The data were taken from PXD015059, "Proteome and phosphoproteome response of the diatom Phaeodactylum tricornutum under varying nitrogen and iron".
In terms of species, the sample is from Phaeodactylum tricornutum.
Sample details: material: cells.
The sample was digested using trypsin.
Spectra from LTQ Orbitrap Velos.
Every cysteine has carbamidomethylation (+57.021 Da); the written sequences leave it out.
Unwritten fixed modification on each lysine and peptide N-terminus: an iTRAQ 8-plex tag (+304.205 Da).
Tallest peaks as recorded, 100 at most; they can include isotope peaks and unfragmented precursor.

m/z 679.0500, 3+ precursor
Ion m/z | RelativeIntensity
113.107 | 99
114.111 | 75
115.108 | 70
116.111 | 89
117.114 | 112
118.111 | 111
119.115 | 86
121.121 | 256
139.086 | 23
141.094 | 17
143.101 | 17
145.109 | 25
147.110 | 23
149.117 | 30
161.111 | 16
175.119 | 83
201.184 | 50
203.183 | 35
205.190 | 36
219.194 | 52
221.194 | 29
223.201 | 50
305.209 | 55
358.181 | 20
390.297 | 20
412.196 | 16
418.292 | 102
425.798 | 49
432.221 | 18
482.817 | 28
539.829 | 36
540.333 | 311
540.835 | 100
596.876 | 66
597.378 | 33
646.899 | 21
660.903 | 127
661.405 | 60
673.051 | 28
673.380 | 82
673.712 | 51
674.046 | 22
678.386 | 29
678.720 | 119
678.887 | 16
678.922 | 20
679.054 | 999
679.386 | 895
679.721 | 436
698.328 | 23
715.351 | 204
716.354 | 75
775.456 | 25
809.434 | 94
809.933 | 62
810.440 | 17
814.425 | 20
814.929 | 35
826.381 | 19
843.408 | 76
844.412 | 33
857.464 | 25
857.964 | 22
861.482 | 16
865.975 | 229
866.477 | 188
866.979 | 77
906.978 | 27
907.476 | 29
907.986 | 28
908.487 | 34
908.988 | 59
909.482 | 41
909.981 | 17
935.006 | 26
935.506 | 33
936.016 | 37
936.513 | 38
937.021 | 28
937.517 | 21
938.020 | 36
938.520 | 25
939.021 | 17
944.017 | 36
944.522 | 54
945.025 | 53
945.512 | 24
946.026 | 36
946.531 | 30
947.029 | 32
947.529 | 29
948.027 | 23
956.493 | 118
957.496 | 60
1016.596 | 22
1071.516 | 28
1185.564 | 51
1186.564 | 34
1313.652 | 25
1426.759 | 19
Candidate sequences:
1. IKNDIQPWQER - firm
PTMs: only the fixed ones
Formula: C77[13C]14H147N25[15N]2O25
Share of listed intensity explained: 72%
Observed mass: 2034.128 Da
Order taken from the database: P7-W8, Q9-E10
Fragment matches: 175.12: y1, 432.22: y3, 715.35: y5, 358.18: y5^2, 843.41: y6, 956.49: y7, 1071.52: y8, 1185.56: y9, 809.43: y10^2, 418.29: b1, 425.80: b2^2, 482.82: b3^2, 540.33: b4^2, 596.88: b5^2, 660.90: b6^2, 698.33: y5-NH3, 826.38: y6-NH3, 390.30: a1, 673.05: parent-H2O^3, 673.38: parent-NH3^3, 679.05: parent^3, 412.20: internal-QPW, 775.46: internal-KNDI, 305.21: cleaved tag, 113.11: reporter ion, 114.11: reporter ion, 115.11: reporter ion, 116.11: reporter ion, 117.11: reporter ion, 118.11: reporter ion, 119.12: reporter ion, 121.12: reporter ion, 540.84: b4^2+i, 597.38: b5^2+i, 661.41: b6^2+i, 673.71: parent-NH3^3+i, 674.05: parent-NH3^3+2i, 679.39: parent^3+i, 679.72: parent^3+2i, 716.35: y5+i, 809.93: y10^2+i, 810.44: y10^2+2i, 844.41: y6+i, 957.50: y7+i, 1186.56: y9+i